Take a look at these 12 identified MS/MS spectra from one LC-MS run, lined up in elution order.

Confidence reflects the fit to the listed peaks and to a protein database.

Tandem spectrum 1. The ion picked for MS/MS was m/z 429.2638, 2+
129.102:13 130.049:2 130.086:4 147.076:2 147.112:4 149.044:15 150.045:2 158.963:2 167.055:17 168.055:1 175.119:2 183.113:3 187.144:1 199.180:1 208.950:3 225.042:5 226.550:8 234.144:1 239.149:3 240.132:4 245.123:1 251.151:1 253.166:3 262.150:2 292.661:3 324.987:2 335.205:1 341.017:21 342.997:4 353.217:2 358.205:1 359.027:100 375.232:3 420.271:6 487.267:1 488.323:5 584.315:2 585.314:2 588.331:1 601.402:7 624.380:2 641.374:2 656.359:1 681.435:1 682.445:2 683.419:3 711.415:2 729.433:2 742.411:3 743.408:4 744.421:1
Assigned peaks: 129.102 = y1-H2O | 130.086 = y1-NH3 | 147.112 = y1 | 234.144 = y2 | 253.166 = b2-NH3 | 588.331 = y6 | 624.380 = b6 | 683.419 = a7 | 711.415 = b7
Rank 1: IRLPSGSK
Match probability: 90%
Modified residues: none
Theoretical neutral mass: 856.5131 Da
Share of listed intensity explained: 12%
Backbone bonds with an ion: 3 of 7
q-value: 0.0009

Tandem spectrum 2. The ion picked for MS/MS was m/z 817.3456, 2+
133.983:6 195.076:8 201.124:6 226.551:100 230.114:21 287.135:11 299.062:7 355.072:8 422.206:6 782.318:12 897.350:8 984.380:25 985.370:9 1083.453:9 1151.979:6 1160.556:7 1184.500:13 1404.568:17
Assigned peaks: 201.124 = int. TV | 230.114 = b2 | 287.135 = b3 | 782.318 = y7 | 897.350 = y8 | 984.380 = y9 | 1083.453 = y10 | 1184.500 = y11 | 1404.568 = y13
Rank 1: TQGYTVSDC[Carbamidomethyl]TGEGMK
Match probability: 99%
Modified residues: carbamidomethylation on C9
Theoretical neutral mass: 1632.6760 Da
Share of listed intensity explained: 44%
Backbone bonds with an ion: 7 of 14
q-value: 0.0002
Source protein: Terpene cyclase/mutase family member (FOMPIDRAFT_1023482, S8FHP1)
Protein positions: 450-464

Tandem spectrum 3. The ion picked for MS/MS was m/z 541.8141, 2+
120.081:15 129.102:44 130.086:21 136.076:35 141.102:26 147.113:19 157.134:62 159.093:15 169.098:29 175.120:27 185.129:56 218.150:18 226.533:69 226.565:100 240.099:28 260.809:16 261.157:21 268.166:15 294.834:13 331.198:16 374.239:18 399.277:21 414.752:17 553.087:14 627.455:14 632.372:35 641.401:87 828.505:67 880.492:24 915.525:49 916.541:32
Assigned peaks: 129.102 = y1-H2O | 130.086 = y1-NH3 | 147.113 = y1 | 157.134 = a2 | 185.129 = b2 | 261.157 = y2 | 268.166 = int. PGL | 374.239 = y3 | 641.401 = y6 | 880.492 = y8-H2O
Rank 1: LAEQPGLLNK
Match probability: 99%
Modified residues: none
Theoretical neutral mass: 1081.6132 Da
Share of listed intensity explained: 36%
Backbone bonds with an ion: 5 of 9
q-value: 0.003
Source protein: Glycine cleavage system H protein (FOMPIDRAFT_1141306, S8FRS5)
Protein positions: 115-124

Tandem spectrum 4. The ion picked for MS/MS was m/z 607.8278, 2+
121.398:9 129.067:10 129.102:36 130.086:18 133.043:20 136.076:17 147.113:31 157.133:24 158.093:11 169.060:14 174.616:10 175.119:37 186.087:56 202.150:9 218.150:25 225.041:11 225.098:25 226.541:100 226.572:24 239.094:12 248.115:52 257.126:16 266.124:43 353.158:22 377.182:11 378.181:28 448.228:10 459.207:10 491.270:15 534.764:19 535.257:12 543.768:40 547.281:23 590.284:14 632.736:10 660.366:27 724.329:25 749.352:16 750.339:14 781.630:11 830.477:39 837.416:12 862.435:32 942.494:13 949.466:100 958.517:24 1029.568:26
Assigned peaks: 158.093 = a2 | 169.060 = b2-NH3 | 175.119 = y1 | 186.087 = b2 | 257.126 = b3 | 377.182 = y3 | 547.281 = y5 | 660.366 = y6 | 830.477 = y8 | 958.517 = y9 | 1029.568 = y10
Rank 1: GQAQGLLAVSDR
Match probability: 99%
Modified residues: none
Theoretical neutral mass: 1213.6415 Da
Share of listed intensity explained: 24%
Backbone bonds with an ion: 7 of 11
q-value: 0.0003

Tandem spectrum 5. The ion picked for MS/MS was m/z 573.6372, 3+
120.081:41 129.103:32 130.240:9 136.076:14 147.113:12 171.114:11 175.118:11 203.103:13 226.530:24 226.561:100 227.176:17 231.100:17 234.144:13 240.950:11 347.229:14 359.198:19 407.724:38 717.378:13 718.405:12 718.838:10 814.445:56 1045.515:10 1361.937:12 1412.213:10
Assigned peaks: 120.081 = imm F | 129.103 = y1-H2O | 147.113 = y1 | 203.103 = a2 | 231.100 = b2 | 359.198 = y8^2 | 407.724 = y9^2 | 717.378 = y8 | 814.445 = y9
Rank 1: TEVSLEFVPPSGSGGKK
Match probability: 90%
Modified residues: none
Theoretical neutral mass: 1717.8887 Da
Share of listed intensity explained: 46%
Backbone bonds with an ion: 4 of 16
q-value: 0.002
Source protein: FACT complex subunit POB3 (FOMPIDRAFT_1128358, S8E236)
Protein positions: 142-158

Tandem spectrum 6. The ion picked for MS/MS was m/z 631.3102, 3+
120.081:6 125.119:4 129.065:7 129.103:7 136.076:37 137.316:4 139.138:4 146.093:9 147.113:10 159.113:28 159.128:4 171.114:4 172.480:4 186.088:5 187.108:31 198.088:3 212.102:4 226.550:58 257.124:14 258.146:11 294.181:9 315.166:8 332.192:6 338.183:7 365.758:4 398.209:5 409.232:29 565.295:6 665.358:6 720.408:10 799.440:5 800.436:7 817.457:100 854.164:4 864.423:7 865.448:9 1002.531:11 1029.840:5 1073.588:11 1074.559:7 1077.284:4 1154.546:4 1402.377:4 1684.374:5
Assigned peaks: 120.081 = imm F | 129.103 = y1-H2O | 136.076 = imm Y | 147.113 = y1 | 294.181 = y2 | 338.183 = b3 | 565.295 = y5 | 665.358 = b6 | 864.423 = y8 | 865.448 = b8
Rank 1: LSHLVDAEYGNQGVDFK
Match probability: 90%
Modified residues: none
Theoretical neutral mass: 1890.9112 Da
Share of listed intensity explained: 20%
Backbone bonds with an ion: 7 of 16
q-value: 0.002

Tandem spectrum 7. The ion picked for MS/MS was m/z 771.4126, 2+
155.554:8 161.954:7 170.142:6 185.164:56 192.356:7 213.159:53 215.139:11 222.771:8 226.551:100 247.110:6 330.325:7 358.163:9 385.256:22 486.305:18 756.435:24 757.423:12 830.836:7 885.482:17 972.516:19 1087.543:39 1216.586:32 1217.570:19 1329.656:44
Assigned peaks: 185.164 = a2 | 213.159 = b2 | 358.163 = int. LED | 385.256 = y3 | 486.305 = y4 | 756.435 = y7 | 885.482 = y8 | 972.516 = y9 | 1087.543 = y10 | 1216.586 = y11 | 1329.656 = y12
Rank 1: IVLEDSEGNVTPIR
Match probability: 99%
Modified residues: none
Theoretical neutral mass: 1540.8097 Da
Share of listed intensity explained: 63%
Backbone bonds with an ion: 8 of 13
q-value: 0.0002
Source protein: Uncharacterized protein (FOMPIDRAFT_97285, S8ECV4)
Protein positions: 1412-1425

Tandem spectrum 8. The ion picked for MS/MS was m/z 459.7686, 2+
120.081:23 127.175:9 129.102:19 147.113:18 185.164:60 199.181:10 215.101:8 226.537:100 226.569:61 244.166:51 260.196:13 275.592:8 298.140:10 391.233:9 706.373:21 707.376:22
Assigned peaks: 120.081 = imm F | 129.102 = y1-H2O | 147.113 = y1 | 185.164 = a2 | 215.101 = int. DV | 244.166 = y2 | 391.233 = y3 | 706.373 = y6
Rank 1: VIDVTFPK
Match probability: 98%
Modified residues: none
Theoretical neutral mass: 917.5222 Da
Share of listed intensity explained: 47%
Backbone bonds with an ion: 4 of 7
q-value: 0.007
Source protein: Glutamate synthase [NADH] (FOMPIDRAFT_1044546, S8ELY4)
Protein positions: 646-653

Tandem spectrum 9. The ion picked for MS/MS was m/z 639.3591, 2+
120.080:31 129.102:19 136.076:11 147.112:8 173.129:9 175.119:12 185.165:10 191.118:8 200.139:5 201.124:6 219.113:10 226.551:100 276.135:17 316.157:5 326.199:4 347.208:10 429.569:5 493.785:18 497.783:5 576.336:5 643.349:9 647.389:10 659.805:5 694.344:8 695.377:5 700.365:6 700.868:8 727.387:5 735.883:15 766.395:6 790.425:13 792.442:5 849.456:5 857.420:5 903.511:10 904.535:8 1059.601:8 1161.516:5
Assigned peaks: 120.080 = imm F | 129.102 = y1-H2O | 147.112 = y1 | 191.118 = a2 | 219.113 = b2 | 276.135 = b3 | 576.336 = y6 | 790.425 = y8 | 903.511 = y9 | 1059.601 = y11
Rank 1: FAGVIDVASGTIK
Match probability: 99%
Modified residues: none
Theoretical neutral mass: 1276.7027 Da
Share of listed intensity explained: 30%
Backbone bonds with an ion: 6 of 12
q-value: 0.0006
Source protein: Homoserine dehydrogenase (DAEQUDRAFT_670048, A0A165QA06)
Protein positions: 301-313

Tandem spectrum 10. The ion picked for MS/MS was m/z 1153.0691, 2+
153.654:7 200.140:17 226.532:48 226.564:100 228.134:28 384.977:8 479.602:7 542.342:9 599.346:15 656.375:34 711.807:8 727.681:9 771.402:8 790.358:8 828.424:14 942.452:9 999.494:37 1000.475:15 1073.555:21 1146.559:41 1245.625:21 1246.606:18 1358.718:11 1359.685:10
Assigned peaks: 200.140 = a2 | 228.134 = b2 | 599.346 = y7 | 656.375 = y8 | 771.402 = y9 | 828.424 = y10 | 942.452 = y11 | 999.494 = y12 | 1146.559 = y13 | 1245.625 = y14 | 1358.718 = y15
Rank 1: NLESSDTSLLVFGNGDGGGGPLAK
Match probability: 90%
Modified residues: none
Theoretical neutral mass: 2304.1234 Da
Share of listed intensity explained: 47%
Backbone bonds with an ion: 10 of 23
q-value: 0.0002

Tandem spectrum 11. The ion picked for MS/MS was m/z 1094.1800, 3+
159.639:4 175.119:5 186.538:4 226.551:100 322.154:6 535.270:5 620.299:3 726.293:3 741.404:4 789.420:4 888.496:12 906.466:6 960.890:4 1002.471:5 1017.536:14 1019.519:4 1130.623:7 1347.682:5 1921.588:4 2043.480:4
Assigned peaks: 175.119 = y1 | 322.154 = y2 | 535.270 = y4 | 741.404 = y7-CH4SO | 789.420 = b6 | 888.496 = b7 | 1017.536 = b8 | 1130.623 = b9
Rank 1: RIQDYLVEITDGGLDYTFDC[Carbamidomethyl]TGNVNVM[Oxidation]R
Match probability: 90%
Modified residues: carbamidomethylation on C20 and oxidation on M27
Theoretical neutral mass: 3279.5176 Da
Share of listed intensity explained: 28%
Backbone bonds with an ion: 7 of 27
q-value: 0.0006
Source protein: S-(hydroxymethyl)glutathione dehydrogenase (FOMPIDRAFT_1022702, S8EE42)
Protein positions: 252-279

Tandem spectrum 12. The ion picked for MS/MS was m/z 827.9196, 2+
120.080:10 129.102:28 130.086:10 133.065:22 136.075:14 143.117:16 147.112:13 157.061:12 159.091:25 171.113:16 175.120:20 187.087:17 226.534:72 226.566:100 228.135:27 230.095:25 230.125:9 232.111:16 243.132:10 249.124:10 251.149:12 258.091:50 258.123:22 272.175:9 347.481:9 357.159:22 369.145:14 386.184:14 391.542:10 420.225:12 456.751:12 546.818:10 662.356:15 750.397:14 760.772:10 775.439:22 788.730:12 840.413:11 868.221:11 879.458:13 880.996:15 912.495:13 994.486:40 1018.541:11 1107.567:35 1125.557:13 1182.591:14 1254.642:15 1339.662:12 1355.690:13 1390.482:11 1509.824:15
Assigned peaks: 120.080 = imm F | 143.117 = a2 | 171.113 = b2 | 175.120 = y1 | 879.458 = y7 | 994.486 = y8 | 1107.567 = y9 | 1254.642 = y10 | 1355.690 = y11
Rank 1: GLETFIDESEFVLR
Match probability: 99%
Modified residues: none
Theoretical neutral mass: 1653.8250 Da
Share of listed intensity explained: 18%
Backbone bonds with an ion: 7 of 13
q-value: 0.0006
Source protein: mRNA 3'-end-processing protein RNA14 (FOMPIDRAFT_1163712, S8FN90)
Protein positions: 541-554

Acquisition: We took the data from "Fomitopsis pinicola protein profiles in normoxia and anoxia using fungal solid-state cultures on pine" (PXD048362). The biological material was derived from Fomitopsis pinicola. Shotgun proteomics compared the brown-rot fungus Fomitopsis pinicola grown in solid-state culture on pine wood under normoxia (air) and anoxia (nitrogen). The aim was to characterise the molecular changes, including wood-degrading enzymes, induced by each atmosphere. Proteins run briefly into SDS-PAGE, excised as a single band, trypsin digested; peptides analysed by LC-MS/MS on an Orbitrap (Q-Exactive HF / Exploris 480). The peptides come from proteins digested with trypsin. Spectra from Orbitrap Exploris 480.